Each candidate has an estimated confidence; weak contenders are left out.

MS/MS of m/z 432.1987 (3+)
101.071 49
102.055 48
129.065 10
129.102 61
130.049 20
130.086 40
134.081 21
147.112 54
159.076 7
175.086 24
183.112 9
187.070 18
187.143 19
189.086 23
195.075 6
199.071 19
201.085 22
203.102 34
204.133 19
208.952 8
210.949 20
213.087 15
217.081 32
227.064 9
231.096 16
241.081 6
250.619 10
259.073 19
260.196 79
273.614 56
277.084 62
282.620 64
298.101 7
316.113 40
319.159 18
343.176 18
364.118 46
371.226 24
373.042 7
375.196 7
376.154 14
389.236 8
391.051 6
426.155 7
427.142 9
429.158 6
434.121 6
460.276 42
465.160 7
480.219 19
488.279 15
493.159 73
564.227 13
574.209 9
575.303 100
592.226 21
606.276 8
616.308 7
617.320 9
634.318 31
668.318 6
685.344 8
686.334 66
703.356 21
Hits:
  SEM(ox)EVQDAELK (confidence 99%)
Mods: oxidation on M3 | Intensity explained: 65% | Backbone bonds with an ion: 9 of 10 | From protein: Proliferation-associated protein 2G4 (PA2G4, Q9UQ80) | Species: Homo sapiens | Precursor neutral mass: 1293.574 Da | Residues whose order the peaks leave open: S1-E2
Explained peaks:
101.071 49 immonium Q
102.055 48 immonium E
129.065 10 unknown
129.102 61 y1-H2O
130.049 20 unknown
130.086 40 y1-NH3
134.081 21 unknown
147.112 54 y1
159.076 7 int(DA-CO)
175.086 24 unknown
183.112 9 unknown
187.070 18 int(DA)
187.143 19 unknown
189.086 23 a2
195.075 6 unknown
199.071 19 b2-H2O
201.085 22 int(AE)
203.102 34 unknown
204.133 19 unknown
208.952 8 unknown
210.949 20 unknown
213.087 15 unknown
217.081 32 b2
227.064 9 unknown
231.096 16 unknown
241.081 6 unknown
250.619 10 unknown
259.073 19 int(EM(ox)-H2O)
260.196 79 y2
273.614 56 unknown
277.084 62 int(EM(ox))
282.620 64 unknown
298.101 7 int(DAE-H2O)
316.113 40 int(DAE)
319.159 18 unknown
343.176 18 y6-H2O(2+)
364.118 46 b3
371.226 24 y3-H2O
373.042 7 unknown
375.196 7 unknown
376.154 14 int(M(ox)EV)
389.236 8 y3
391.051 6 unknown
426.155 7 unknown
427.142 9 unknown
429.158 6 b4-CH4SO
434.121 6 unknown
460.276 42 y4
465.160 7 unknown
480.219 19 unknown
488.279 15 unknown
493.159 73 b4
564.227 13 unknown
574.209 9 unknown
575.303 100 y5
592.226 21 b5
606.276 8 unknown
616.308 7 unknown
617.320 9 unknown
634.318 31 unknown
668.318 6 unknown
685.344 8 y6-H2O
686.334 66 y6-NH3
703.356 21 y6

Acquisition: Sample from Homo sapiens. Conditions of this sample: material: colorectal tissue, microdissected cells (FFPE); clinical group: normal mucosa. Digest: trypsin. Fragment ions were generated by HCD.